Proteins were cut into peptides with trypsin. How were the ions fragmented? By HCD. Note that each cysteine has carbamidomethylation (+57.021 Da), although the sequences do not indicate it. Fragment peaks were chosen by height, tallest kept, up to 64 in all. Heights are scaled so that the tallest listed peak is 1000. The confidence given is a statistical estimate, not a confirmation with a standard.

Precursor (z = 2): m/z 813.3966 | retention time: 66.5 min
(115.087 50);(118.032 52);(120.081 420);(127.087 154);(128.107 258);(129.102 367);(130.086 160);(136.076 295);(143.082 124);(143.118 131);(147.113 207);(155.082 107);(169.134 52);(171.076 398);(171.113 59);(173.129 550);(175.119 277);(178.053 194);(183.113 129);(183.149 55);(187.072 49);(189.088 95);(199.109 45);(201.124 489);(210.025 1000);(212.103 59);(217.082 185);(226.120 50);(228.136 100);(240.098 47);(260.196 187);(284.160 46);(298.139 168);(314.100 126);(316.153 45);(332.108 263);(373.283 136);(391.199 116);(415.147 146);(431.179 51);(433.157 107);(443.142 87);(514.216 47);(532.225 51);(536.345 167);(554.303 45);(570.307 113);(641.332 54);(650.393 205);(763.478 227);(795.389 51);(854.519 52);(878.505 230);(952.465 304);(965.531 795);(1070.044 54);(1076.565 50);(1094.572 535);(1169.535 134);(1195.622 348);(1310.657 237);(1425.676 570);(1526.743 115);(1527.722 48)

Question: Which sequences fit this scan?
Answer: VTN[Deamidated]DTESDINYLLK
Confidence: confident
Also possible: none

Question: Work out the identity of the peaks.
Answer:
147.113,y1
260.196,y2
373.283,y3
536.345,y4
650.393,y5
763.478,y6
878.505,y7
965.531,y8
1094.572,y9
1195.622,y10
1310.657,y11
1425.676,y12
1526.743,y13
201.124,b2
316.153,b3
431.179,b4
532.225,b5
129.102,y1-H2O
130.086,y1-NH3
1076.565,y9-H2O
183.113,b2-H2O
298.139,b3-H2O
514.216,b5-H2O
173.129,a2
189.088,internal TN[Deamidated]-CO
217.082,internal TN[Deamidated]
228.136,internal IN
314.100,internal TN[Deamidated]D-H2O
332.108,internal TN[Deamidated]D
391.199,internal INY
433.157,internal TN[Deamidated]DT
136.076,imm. Y

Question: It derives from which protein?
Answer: Angiotensin-converting enzyme (ACE, P12821), residues 443 to 456.

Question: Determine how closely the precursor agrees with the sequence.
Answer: Compared with the calculated m/z (813.3989), the error amounts to -2.8 ppm.

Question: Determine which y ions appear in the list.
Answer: y1, y2, y3, y4, y5, y6, y7, y8, y9, y10, y11, y12 and y13.